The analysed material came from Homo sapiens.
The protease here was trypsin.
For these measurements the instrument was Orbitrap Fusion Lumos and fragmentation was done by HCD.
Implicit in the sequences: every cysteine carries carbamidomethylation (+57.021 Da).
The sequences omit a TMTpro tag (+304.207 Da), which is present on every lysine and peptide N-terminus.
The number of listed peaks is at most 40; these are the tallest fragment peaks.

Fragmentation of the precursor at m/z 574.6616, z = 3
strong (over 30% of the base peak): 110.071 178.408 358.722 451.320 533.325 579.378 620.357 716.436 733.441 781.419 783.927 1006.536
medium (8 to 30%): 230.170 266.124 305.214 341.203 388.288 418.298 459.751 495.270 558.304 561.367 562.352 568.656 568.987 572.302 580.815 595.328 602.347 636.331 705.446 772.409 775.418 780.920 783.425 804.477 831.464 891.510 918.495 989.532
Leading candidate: LDSLASDHQK
Confidence: firm
Other contenders: none close
Molecular formula: C62[13C]14H126N16[15N]4O24
Calculated monoisotopic mass: 1720.9605 Da
Precursor mass error: +1.4 ppm
Protein's organism: Homo sapiens
Neutral mass: 1720.963 Da
Stretches of unproven order: none
Assigned peaks: y1 451.320 | y2 579.378 | y3 716.436 | y3^2 358.722 | y4 831.464 | y5 918.495 | y5^2 459.751 | y6 989.532 | y6^2 495.270 | y8^2 595.328 | b1 418.298 | b2 533.325 | b3 620.357 | b4 733.441 | b5 804.477 | b6 891.510 | b7 1006.536 | b8^2 572.302 | b9^2 636.331 | y2-H2O 561.367 | y2-NH3 562.352 | b3-H2O 602.347 | a4 705.446 | prec-H2O^3 568.656 | prec-NH3^3 568.987 | int(HQ) 266.124 | imm(H) 110.071 | whole tag 305.214